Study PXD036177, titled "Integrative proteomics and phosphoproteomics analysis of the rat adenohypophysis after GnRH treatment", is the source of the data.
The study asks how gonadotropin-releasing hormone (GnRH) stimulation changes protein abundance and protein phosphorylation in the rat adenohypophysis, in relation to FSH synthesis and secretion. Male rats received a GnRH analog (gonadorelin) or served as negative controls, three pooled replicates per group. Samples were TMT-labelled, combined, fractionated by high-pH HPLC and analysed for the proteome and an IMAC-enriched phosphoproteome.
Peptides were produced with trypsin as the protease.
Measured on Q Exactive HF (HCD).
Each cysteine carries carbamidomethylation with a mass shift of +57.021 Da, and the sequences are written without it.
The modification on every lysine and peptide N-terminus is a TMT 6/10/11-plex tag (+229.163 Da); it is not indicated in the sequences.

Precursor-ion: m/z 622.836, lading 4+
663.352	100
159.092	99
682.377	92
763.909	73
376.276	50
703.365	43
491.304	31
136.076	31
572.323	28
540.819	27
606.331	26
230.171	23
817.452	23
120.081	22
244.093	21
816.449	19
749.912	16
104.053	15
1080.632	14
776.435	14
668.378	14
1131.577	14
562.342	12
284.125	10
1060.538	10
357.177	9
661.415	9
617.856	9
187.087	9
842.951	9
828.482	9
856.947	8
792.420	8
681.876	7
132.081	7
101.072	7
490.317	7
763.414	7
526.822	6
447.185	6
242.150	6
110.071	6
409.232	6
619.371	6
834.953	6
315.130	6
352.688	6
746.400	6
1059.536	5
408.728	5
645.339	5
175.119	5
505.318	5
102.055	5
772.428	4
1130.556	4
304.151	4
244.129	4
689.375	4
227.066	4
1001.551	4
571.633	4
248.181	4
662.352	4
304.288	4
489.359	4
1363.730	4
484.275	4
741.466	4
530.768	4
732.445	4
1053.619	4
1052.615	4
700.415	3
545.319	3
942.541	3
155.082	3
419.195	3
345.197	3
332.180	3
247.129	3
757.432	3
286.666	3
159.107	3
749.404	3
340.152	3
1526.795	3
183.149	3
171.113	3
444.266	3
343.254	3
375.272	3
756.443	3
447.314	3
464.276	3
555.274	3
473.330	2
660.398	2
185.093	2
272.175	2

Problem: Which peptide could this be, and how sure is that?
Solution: KYCGLPGEYWLGN(+0.98)DK
Match confidence: very high

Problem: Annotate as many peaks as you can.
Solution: 376.276: y1+ | 491.304: y2+ | 606.331: y3+ | 663.352: y4+ | 332.180: y4++ | 776.435: y5+ | 484.275: b4++ | 1080.632: b5+ | 540.819: b5++ | 617.856: b7++ | 682.377: b8++ | 763.909: b9++ | 856.947: b10++ | 645.339: y4-H2O+ | 155.082: internal PG | 171.113: internal GL | 284.125: internal PGE | 447.185: internal PGEY | 102.055: immonium E | 136.076: immonium Y | 159.092: immonium W | 230.171: cleaved tag

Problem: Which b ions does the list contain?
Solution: b4, b5, b7, b8, b9 and b10.

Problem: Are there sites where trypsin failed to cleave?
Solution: 1 in total, after K1.

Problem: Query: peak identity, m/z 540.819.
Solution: That peak, m/z 540.819, is b5++: the first 5 residues (KYCGL), charge 2+.